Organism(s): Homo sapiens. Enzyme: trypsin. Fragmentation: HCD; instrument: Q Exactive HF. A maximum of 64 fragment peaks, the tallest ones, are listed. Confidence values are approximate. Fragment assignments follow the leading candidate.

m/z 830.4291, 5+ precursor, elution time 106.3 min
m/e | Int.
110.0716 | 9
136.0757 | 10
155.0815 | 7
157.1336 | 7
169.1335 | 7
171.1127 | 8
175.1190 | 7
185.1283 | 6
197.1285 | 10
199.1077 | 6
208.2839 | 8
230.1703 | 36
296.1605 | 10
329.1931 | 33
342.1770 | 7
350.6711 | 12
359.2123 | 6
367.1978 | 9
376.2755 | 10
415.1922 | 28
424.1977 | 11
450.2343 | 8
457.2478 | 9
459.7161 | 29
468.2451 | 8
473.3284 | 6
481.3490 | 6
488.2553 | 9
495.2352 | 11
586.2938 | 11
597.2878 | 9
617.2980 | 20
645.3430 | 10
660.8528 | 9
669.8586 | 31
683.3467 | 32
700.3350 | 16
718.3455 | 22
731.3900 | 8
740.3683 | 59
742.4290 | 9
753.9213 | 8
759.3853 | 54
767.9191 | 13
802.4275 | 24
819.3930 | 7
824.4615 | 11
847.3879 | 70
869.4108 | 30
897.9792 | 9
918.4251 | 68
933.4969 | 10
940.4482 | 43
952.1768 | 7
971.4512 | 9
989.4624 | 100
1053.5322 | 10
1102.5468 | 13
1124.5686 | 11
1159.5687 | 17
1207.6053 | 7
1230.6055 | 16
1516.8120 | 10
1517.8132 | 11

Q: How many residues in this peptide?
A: The peptide is 37 residues long.

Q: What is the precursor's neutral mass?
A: 4147.109 Da, i.e. (m/z − 1.00728) × 5.

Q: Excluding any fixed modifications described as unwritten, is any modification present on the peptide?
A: Yes, this peptide carries a TMT 6/10/11-plex tag on the N-terminus, a TMT 6/10/11-plex tag on K21 and oxidation on M25.

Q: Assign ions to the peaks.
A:
- 175.12: y1 +R
- 329.19: y3 +GP
- 586.29: y6 +GAE
- 683.35: y7 +P
- 342.18: y7++
- 740.37: y8 +G
- 869.41: y9 +E
- 940.45: y10 +A
- 1053.53: y11 +L
- 1124.57: y12 +A
- 359.21: b1 +(+229.16)-E
- 488.26: b2 +E
- 617.30: b3 +E
- 718.35: b4 +T
- 847.39: b5 +E
- 918.43: b6 +A
- 989.46: b7 +A
- 1102.55: b8 +I
- 1159.57: b9 +G
- 1230.61: b10 +A
- 1207.61: y13-CH4SO
- 1516.81: y16-CH4SO
- 700.34: b4-H2O
- 971.45: b7-H2O
- 819.39: a5
- 155.08: int GP
- 157.13: int AI-CO
- 169.13: int PV-CO
- 171.11: int IG
- 185.13: int AI
- 197.13: int PV
- 199.11: int PT
- 296.16: int PPT
- 367.20: int APPT
- 457.25: int PVLM(+15.99)
- 468.25: int PPTAT
- 597.29: int PPTATE
- 230.17: whole tag
- 1517.81: y16-CH4SO iso1

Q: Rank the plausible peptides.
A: (+229.16)-EEETEAAIGAPPTATEGPETK(+229.16)PVLM(+15.99)ALAEGPGAEGPR
Assignment confidence: 0.99
Alternatives: -

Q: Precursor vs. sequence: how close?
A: Error in ppm: +1.3 (calculated m/z 830.4280).